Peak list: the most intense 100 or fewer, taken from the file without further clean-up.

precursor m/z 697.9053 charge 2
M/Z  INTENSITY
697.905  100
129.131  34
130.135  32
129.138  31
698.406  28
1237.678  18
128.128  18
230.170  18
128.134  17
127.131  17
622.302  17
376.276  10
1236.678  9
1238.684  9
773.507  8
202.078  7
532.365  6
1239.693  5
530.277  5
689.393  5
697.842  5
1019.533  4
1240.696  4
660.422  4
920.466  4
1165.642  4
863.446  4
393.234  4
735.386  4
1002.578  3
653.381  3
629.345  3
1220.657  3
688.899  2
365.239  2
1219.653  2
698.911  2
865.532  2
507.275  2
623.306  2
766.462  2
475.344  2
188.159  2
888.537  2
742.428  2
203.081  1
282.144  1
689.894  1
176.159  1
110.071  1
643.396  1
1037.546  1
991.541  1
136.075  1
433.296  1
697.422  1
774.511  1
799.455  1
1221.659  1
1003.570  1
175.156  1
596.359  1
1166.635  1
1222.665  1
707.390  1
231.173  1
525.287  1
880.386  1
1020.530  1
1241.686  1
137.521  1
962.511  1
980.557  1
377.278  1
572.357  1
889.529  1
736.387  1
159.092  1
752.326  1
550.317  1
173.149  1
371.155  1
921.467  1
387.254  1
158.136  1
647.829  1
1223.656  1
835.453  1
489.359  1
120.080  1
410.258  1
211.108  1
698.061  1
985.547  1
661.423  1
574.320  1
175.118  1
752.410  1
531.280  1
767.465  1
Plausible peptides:
1. (tmt)-YNDIQGVK(tmt) (99%)
Mods: a TMT 6/10/11-plex tag on the N-terminus and a TMT 6/10/11-plex tag on K8 | Monoisotopic mass: 1393.7971 Da | Precursor error: -0.8 ppm | Matched intensity: 77% | Order not shown by the fragments: none
Peak labels:
697.905,prec++
129.131,reporter ion
130.135,reporter ion
129.138,reporter ion
698.406,prec++ isotope
128.128,reporter ion
230.170,cleaved tag
128.134,reporter ion
127.131,reporter ion
622.302,b3+
376.276,y1+
773.507,y5+
532.365,y3+
689.393,prec-NH3++
1019.533,b7+
660.422,y4+
920.466,b6+
863.446,b5+
393.234,b1+
735.386,b4+
1002.578,y7+
688.899,prec-H2O++
365.239,a1+
698.911,prec++ 2nd isotope
507.275,b2+
623.306,b3+ isotope
475.344,y2+
888.537,y6+
689.894,prec-NH3++ isotope
643.396,y4-NH3+
991.541,a7+
136.075,immonium Y
774.511,y5+ isotope
707.390,a4+
231.173,cleaved tag isotope
1020.530,b7+ isotope
377.278,y1+ isotope
736.387,b4+ isotope
921.467,b6+ isotope
387.254,y5++
835.453,a5+
985.547,y7-NH3+
661.423,y4+ isotope

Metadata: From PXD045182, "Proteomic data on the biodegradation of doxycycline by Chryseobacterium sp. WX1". In terms of species, the sample is from Chryseobacterium sp. P567. The proteins were cleaved with trypsin. Spectra from Orbitrap Exploris 480, fragmentation method HCD.